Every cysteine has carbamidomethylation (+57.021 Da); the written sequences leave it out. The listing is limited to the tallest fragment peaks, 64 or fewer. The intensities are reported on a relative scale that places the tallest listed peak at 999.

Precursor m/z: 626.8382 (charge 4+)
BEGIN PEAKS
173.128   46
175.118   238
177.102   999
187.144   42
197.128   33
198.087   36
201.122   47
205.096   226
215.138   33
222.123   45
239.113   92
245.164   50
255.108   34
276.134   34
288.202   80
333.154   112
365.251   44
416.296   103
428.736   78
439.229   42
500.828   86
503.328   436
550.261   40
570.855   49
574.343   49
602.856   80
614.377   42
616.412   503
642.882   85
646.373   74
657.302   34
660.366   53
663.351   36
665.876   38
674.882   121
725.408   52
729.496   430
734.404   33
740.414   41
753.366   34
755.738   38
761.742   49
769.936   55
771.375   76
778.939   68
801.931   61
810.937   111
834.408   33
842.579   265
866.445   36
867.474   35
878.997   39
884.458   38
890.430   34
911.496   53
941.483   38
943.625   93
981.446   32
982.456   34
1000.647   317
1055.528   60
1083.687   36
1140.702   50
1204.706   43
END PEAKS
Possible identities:
* GFQLTHSLGGGTGSGM[Oxidation]GTLLISKIR - 0.50
* GFQLTHSLGGGTGSGM[Oxidation]GTLLLSKIR - 0.50
These differ only by I and L, which have the same mass.
Marked peaks, assuming the first: y1 175.12, y2 288.20, y3 416.30, y4 503.33, y5 616.41, y6 729.50, y6++ 365.25, y7 842.58, y8 943.63, y9 1000.65, y9++ 500.83, y10++ 574.34, y11 1204.71, y11++ 602.86, y12++ 646.37, y13++ 674.88, y14++ 725.41, y17++ 810.94, y18++ 867.47, b2 205.10, b3 333.15, b7 771.38, b8 884.46, b9 941.48, b11 1055.53, y10-CH4SO 1083.69, y11-CH4SO 1140.70, y11-CH4SO++ 570.86, y12-CH4SO++ 614.38, y13-CH4SO++ 642.88, y13-H2O++ 665.88, y17-CH4SO++ 778.94, y17-H2O++ 801.93, b7-H2O 753.37, b8-H2O 866.45, a2 177.10, SL-CO internal 173.13, LT-CO internal 187.14, LT-H2O internal 197.13, SL internal 201.12, LT internal 215.14, TH internal 239.11, FQ internal 276.13, LTHS internal 439.23

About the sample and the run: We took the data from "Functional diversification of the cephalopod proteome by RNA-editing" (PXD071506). Species listed for the study: Homo sapiens and Doryteuthis pealeii. Enzymatic digestion was performed using trypsin. Instrument: Orbitrap Exploris 480, HCD.